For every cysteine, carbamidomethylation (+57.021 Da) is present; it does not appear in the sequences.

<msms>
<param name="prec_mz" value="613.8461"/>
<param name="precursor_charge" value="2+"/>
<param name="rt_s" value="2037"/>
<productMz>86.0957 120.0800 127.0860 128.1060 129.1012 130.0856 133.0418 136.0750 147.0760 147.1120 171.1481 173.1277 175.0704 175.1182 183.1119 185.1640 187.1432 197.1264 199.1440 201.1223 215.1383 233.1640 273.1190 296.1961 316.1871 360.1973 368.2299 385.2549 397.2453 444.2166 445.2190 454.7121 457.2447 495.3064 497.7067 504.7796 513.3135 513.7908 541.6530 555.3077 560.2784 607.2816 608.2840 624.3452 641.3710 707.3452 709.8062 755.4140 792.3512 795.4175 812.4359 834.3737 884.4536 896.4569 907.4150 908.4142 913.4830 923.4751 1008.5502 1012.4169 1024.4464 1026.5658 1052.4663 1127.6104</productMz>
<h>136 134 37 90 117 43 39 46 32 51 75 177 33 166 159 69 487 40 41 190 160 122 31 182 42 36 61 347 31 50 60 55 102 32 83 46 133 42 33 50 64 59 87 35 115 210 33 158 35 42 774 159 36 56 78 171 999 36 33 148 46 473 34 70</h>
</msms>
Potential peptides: {"VTLTGNQQPLR": 0.99}
Modifications: none
Calculated mass: 1225.6779 Da
Bond coverage: 9 of 10
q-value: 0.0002
Taxon: Pisum sativum
Measured neutral mass: 1225.678 Da
Labelled peaks:
| m/z | ion |
|---|---|
| 913.48 | y(8) |
| 812.44 | y(7) |
| 187.14 | internal TL-CO |
| 1026.57 | y(9) |
| 385.25 | y(3) |
| 201.12 | b(2) |
| 296.20 | b(3)-H2O |
| 173.13 | a(2) |
| 175.12 | y(1) |
| 215.14 | internal TL |
| 183.11 | b(2)-H2O |
| 755.41 | y(6) |
| 86.10 | imm L/I |
| 513.31 | y(4) |
| 641.37 | y(5) |
| 457.24 | y(8)++ |
| 1127.61 | y(10) |
| 368.23 | y(3)-NH3 |
| 896.46 | y(8)-NH3 |
| 555.31 | y(10)-H2O++ |
| 504.78 | y(9)-H2O++ |
| 316.19 | internal TLT |
| 513.79 | y(9)++ |
| 197.13 | internal TL-H2O |
| 624.35 | y(5)-NH3 |
| 1008.55 | y(9)-H2O |
| 495.31 | y(4)-H2O |
| 397.25 | b(4)-H2O |
| 273.12 | internal TGN |

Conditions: Organism: Lathyrus oleraceus. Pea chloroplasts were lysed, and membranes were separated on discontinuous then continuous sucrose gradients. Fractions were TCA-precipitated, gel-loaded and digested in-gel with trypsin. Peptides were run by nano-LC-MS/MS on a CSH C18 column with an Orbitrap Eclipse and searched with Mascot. Sample conditions: material: chloroplast membrane fraction; extract: sucrose gradient membrane fraction, in-gel tryptic digest. Peptides were produced with trypsin as the protease. Source instrument: Orbitrap Eclipse.